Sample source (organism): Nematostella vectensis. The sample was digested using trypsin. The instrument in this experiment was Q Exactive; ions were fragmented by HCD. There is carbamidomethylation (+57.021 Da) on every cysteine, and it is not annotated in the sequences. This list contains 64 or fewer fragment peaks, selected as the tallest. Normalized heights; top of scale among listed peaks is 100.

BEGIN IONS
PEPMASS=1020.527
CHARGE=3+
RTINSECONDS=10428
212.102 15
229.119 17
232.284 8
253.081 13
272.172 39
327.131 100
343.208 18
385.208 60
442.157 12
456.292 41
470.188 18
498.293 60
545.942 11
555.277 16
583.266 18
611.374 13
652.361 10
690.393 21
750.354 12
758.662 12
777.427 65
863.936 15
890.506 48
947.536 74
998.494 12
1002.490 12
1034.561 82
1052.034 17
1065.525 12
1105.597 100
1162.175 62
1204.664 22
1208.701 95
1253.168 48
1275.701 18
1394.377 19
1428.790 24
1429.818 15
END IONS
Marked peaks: 272.172 [y2], 343.208 [y3], 456.292 [y4], 690.393 [y6], 777.427 [y7], 890.506 [y8], 947.536 [y9], 1034.561 [y10], 1105.597 [y11], 1204.664 [y12], 1275.701 [y13], 1253.168 [y24^2], 229.119 [b2], 212.102 [internal PN], 327.131 [internal DPN], 385.208 [internal VDAV], 442.157 [internal DPND]
Proposed sequence: LDPNDPAYQLVDKTVDAVASGISSFLAPR (fairly confident)
PTMs: none | Matched intensity: 62% | Bonds covered: 13 of 28 | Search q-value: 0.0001 | Protein: DUF4476 domain-containing protein (NEMVEDRAFT_v1g215767, A7SQC8) | Location: 151-179 | Precursor neutral mass: 3058.559 Da | Order not shown by the fragments: L1-D2, P3-D5, P6-D16, S24-F25, P28-R29